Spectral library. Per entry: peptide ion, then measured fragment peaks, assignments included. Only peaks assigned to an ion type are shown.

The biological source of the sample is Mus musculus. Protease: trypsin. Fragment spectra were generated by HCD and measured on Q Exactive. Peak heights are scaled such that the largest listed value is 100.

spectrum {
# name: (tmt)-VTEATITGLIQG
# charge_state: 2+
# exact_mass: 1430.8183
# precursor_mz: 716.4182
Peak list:
101.0713 [6] (imm Q)
141.0657 [4] (internal TG-H2O)
159.0764 [7] (internal TG)
186.0872 [100] (y2-H2O)
187.0712 [74] (y2-NH3)
187.1438 [5] (internal TI-CO)
197.1285 [12] (internal TI-H2O)
204.0979 [36] (y2)
215.1388 [3] (internal TI)
230.1701 [20] (whole tag)
242.1497 [21] (internal IQ)
254.1492 [3] (internal ITG-H2O)
272.1603 [10] (internal ITG)
300.1554 [5] (y3-NH3)
301.2439 [5] (a1)
317.1819 [7] (y3)
329.2387 [14] (b1)
430.2860 [8] (b2)
531.3348 [2] (a3)
541.3184 [3] (b3-H2O)
559.3285 [26] (b3)
612.3546 [2] (b4-H2O)
630.3657 [35] (b4)
703.4175 [3] (a5)
713.4016 [40] (b5-H2O)
731.4125 [86] (b5)
816.5012 [3] (a6)
826.4863 [12] (b6-H2O)
844.4966 [11] (b6)
927.5306 [3] (b7-H2O)
945.5431 [6] (b7)
984.5549 [18] (b8-H2O)
1002.5663 [25] (b8)
1115.6531 [5] (b9)
}
P(correct): 99%

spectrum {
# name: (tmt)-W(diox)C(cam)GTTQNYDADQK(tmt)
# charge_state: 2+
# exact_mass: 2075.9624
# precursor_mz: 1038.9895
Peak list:
136.0760 [1] (imm Y)
230.1704 [100] (whole tag)
376.2758 [35] (y1)
420.2450 [15] (a1)
448.2400 [25] (b1)
486.3260 [13] (y2-H2O)
487.3073 [29] (y2-NH3)
504.3349 [90] (y2)
580.2756 [20] (a2)
608.2711 [12] (b2)
619.3614 [8] (y3)
637.2952 [4] (a3)
665.2921 [12] (b3)
690.3992 [31] (y4)
738.3425 [12] (a4)
766.3401 [12] (b4)
805.4233 [8] (y5)
839.3937 [4] (a5)
849.3755 [4] (b5-H2O)
867.3894 [7] (b5)
967.4515 [4] (a6)
968.4927 [6] (y6)
977.4341 [1] (b6-H2O)
995.4458 [10] (b6)
1029.9789 [2] (prec-H2O++)
1082.5266 [4] (y7)
1109.4891 [8] (b7)
1193.5604 [2] (y8-NH3)
1272.5549 [1] (b8)
1370.5474 [2] (b9-NH3)
1387.5759 [11] (b9)
}
P(correct): 90%

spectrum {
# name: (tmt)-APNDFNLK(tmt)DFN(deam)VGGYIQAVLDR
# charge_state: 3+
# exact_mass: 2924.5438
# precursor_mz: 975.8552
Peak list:
120.0810 [4] (imm F)
136.0758 [5] (imm Y)
158.0925 [4] (y1-NH3)
175.1189 [36] (y1)
212.1030 [3] (internal PN)
230.1701 [100] (whole tag)
273.1188 [4] (y2-NH3)
273.2121 [32] (a1)
301.2071 [44] (b1)
327.1296 [6] (internal PND)
403.2296 [3] (y3)
502.2989 [3] (y4)
573.3354 [3] (y5)
627.3294 [28] (b4)
679.8948 [5] (b8++)
701.3999 [3] (y6)
737.4081 [10] (b9++)
868.4549 [16] (b11++)
888.4402 [3] (b6)
917.9963 [2] (b12++)
1019.5691 [7] (y16++)
1056.5414 [2] (b15++)
1091.5840 [8] (y10)
1173.6160 [3] (y11-NH3)
1190.6528 [22] (y11)
1305.6790 [5] (y12)
1435.7109 [3] (y13-NH3)
1436.7078 [3] (y13-NH3 13C)
1452.7555 [5] (y13)
}
P(correct): 99%

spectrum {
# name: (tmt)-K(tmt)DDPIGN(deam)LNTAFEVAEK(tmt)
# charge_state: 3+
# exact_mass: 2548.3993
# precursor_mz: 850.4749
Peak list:
120.0810 [5] (imm F)
216.0980 [3] (internal NT)
230.1701 [24] (whole tag)
249.1233 [2] (internal FE-CO)
277.1183 [3] (internal FE)
294.2178 [2] (b1++)
351.7310 [21] (b2++)
376.2755 [21] (y1)
383.1918 [2] (internal DPIG)
400.2394 [4] (b3-H2O++)
409.2443 [100] (b3++)
457.7704 [4] (b4++)
487.3073 [2] (y2-H2O)
505.3181 [12] (y2)
514.3124 [5] (b5++)
542.8235 [3] (b6++)
576.3553 [23] (y3)
587.4282 [2] (b1)
600.3368 [35] (b7++)
656.8787 [4] (b8++)
675.4237 [13] (y4)
702.4546 [6] (b2)
713.8995 [4] (b9++)
714.4009 [4] (b9++ 13C)
755.4185 [5] (b10-H2O++)
764.4268 [2] (b10++)
786.4549 [2] (y5-H2O)
790.9384 [2] (b11-H2O++)
799.9406 [2] (b11++)
800.4423 [3] (b11++ 13C)
804.4656 [8] (y5)
817.4813 [19] (b3)
951.5347 [8] (y6)
999.6249 [2] (a5)
1022.5726 [3] (y7)
1027.6201 [2] (b5)
1084.6372 [2] (b6)
1123.6228 [2] (y8)
1199.6661 [2] (b7)
1350.7488 [2] (y10)
}
P(correct): 99%